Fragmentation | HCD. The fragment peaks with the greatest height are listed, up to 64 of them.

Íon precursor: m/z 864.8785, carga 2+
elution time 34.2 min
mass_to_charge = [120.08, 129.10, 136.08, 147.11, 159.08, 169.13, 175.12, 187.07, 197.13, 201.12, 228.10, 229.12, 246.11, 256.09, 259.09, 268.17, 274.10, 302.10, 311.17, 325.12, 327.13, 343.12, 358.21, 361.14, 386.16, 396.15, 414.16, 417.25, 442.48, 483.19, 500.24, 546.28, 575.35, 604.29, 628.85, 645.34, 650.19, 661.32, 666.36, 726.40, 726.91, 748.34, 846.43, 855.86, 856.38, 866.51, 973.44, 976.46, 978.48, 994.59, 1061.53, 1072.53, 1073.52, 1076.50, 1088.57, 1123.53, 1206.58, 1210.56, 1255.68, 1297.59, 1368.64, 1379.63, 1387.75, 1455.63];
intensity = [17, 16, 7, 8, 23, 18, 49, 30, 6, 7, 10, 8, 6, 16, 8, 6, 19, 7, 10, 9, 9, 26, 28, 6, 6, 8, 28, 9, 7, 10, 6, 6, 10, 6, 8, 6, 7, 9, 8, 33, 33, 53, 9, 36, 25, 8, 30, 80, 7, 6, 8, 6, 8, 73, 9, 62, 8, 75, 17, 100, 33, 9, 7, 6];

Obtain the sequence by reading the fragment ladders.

Converting the precursor at m/z 864.8785 (2+) to neutral mass gives 1727.742 Da.

y ladder, starting at 19.018 for water plus a proton, read from the C-terminus:
y1 175.12: +156.10 = R
y3 417.25: +242.13 = possibly E + L/I, or K + N
y4 546.28: +129.03 = E
y5 661.32: +115.04 = D
y6 748.34: +87.02 = S
y8 976.46: +228.12 = possibly D + L/I, or E + V
y9 1123.53: +147.07 = F
y10 1210.56: +87.03 = S
y11 1297.59: +87.03 = S
y12 1368.64: +71.05 = A
The whole peptide (MH+) lies 360.11 above the last y ion, matching residues left unassigned

From the N-terminus, the b series, with one proton (1.007) as its origin:
b? 187.07: +186.06 = possibly W, or A + D, or E + G
b? 274.10: +87.03 = S
b? 361.14: +87.04 = S

What the steps support is <gap 186.06>SSASSF<gap 228.12>SDE<gap 242.13>R; they leave the rest open.

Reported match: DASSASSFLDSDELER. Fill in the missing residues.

186.06: DA, 186.064 by calculation
228.12: LD, 228.111 by calculation
242.13: LE, 242.127 by calculation
Its calculated mass is 1727.749 Da, and the precursor gives 1727.742.

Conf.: 99%
Peak assignments: 1297.59 [y11], 976.46 [y8], 1210.56 [y10], 1123.53 [y9], 748.34 [y6], 175.12 [y1], 855.86 [precursor-H2O^2], 1368.64 [y12], 187.07 [b2], 414.16 [b5-H2O], 343.12 [b4-H2O], 856.38 [precursor-NH3^2], 159.08 [a2], 274.10 [b3], 120.08 [immonium F], 256.09 [b3-H2O], 661.32 [y5], 417.25 [y3], 229.12 [int LD], 201.12 [int LD-CO], 1455.63 [y13], 361.14 [b4], 546.28 [y4], 246.11 [a3]